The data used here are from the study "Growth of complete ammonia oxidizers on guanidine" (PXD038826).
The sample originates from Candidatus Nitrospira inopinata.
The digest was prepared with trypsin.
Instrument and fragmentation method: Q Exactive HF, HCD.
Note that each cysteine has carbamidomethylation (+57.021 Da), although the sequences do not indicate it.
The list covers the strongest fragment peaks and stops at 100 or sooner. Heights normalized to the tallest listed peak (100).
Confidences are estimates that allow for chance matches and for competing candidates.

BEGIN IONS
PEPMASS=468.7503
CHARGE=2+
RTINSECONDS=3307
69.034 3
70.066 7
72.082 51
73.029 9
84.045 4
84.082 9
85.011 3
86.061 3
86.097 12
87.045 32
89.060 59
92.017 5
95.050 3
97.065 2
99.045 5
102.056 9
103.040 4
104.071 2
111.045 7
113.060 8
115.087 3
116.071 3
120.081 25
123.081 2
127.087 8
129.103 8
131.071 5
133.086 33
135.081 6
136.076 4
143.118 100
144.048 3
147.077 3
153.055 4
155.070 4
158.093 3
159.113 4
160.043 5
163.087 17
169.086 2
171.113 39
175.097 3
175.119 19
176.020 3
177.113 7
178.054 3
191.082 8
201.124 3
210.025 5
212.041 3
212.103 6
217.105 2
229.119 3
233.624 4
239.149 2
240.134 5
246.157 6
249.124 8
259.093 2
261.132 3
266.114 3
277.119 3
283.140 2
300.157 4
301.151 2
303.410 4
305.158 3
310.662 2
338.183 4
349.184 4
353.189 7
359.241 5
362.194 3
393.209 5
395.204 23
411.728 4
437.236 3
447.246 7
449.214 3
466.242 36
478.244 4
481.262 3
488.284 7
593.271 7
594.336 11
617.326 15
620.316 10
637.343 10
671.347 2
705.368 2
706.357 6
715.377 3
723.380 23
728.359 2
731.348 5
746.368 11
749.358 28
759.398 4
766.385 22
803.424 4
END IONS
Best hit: AVEK[Carbamyl]AGYR, 0.70; alternatively [Carbamyl]-AVEKAGYR, 0.20
Protein: Hemerythrin-like domain-containing protein (NITINOP_0167, A0A0S4KLA6)
Protein's organism: Candidatus Nitrospira
Identified fragments (top candidate): immonium V 72.08, immonium E-H2O 84.05, immonium E 102.06, immonium Y 136.08, a_2 143.12, y_1-NH3 158.09, b_2 171.11, y_1 175.12, y_4++ 233.62, b_3 300.16, y_5-NH3++ 310.66, y_2 338.18, y_3 395.20, y_4-NH3 449.21, y_4 466.24, y_5-NH3 620.32, y_5 637.34, y_6-NH3 749.36, y_6 766.39